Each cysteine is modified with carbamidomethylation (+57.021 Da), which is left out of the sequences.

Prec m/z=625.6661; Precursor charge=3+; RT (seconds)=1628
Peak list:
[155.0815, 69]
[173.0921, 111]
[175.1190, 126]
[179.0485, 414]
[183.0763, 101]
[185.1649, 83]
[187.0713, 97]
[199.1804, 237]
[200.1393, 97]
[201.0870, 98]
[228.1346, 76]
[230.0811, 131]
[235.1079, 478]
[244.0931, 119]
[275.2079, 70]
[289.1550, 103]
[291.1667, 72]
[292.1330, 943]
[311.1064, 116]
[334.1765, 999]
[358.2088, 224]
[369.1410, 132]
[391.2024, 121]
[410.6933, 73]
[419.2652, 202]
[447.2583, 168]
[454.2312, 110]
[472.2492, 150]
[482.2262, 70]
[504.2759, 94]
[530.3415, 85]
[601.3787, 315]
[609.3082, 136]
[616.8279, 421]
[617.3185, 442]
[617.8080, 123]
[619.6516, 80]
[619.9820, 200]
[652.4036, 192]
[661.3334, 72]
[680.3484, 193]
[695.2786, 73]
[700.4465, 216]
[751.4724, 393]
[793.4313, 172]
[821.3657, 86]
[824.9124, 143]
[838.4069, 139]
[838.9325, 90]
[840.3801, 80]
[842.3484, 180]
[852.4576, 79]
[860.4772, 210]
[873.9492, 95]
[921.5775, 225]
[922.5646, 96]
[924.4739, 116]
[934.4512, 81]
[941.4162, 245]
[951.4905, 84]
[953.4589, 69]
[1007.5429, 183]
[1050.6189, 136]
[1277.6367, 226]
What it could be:
1. IINEKPQVIQEYESGK | 40%
Peak identities: 199.1804 [a(2)], 291.1667 [y(3)], 824.9124 [y(14)^2], 840.3801 [y(7)], 953.4589 [y(8)], 1277.6367 [y(11)]

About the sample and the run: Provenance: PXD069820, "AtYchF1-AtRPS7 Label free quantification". Sample species: Arabidopsis thaliana. Label-free proteomics of Arabidopsis seedlings overexpressing AtYchF1 or AtRPS7 in their respective knockdown mutant backgrounds. Lines expressing interaction-deficient mutant forms are included to assess the functional significance of the YchF1–RPS7 interaction, with Columbia wild type as a control. Recorded for this sample: material: whole seedlings; time: 11 days old. Cleaved with trypsin. Spectra were acquired by HCD fragmentation; the instrument was Orbitrap Fusion Lumos.